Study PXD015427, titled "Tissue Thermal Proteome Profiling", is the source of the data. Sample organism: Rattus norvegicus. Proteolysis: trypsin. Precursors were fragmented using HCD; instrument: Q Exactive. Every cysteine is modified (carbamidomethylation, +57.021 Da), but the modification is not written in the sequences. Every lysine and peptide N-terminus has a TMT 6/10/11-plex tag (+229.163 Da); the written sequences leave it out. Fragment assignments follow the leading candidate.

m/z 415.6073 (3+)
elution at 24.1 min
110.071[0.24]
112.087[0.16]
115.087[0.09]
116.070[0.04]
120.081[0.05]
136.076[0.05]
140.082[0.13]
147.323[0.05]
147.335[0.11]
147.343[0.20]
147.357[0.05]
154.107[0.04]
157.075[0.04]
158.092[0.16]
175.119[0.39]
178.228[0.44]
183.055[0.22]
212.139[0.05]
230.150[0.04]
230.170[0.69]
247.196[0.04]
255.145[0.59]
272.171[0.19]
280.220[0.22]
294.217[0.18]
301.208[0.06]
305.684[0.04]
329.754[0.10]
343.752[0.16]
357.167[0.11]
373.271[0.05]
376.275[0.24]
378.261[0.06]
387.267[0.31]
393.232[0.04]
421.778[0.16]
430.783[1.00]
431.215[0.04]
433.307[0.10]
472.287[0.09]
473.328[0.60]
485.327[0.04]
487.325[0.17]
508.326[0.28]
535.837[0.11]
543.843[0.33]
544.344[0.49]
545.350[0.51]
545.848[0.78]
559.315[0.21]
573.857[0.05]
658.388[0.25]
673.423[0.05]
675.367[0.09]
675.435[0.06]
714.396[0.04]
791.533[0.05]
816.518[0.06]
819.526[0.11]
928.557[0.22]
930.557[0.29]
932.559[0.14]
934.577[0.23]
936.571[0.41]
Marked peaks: {"b4++": 430.783, "cleaved tag": 230.170, "y2-NH3+": 255.145, "y1+": 175.119, "b3++": 387.267, "y6+": 658.388, "y5+": 559.315, "y2+": 272.171, "b1++": 294.217, "b5++": 487.325, "b4-H2O++": 421.778, "b2++": 343.752, "y1-NH3+": 158.092, "Imm-R-NH3": 112.087, "y4+": 472.287, "b3-H2O++": 378.261}
Assignment: KVSSLPR
Est. probability: 99%
Not ruled out: nothing close
Mods: only the fixed ones
Molecular formula: C50[13C]8H103N13[15N]2O14
Error: -1.4 ppm
Matched intensity: 38%
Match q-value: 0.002
Species: Rattus norvegicus
Observed mass: 1243.800 Da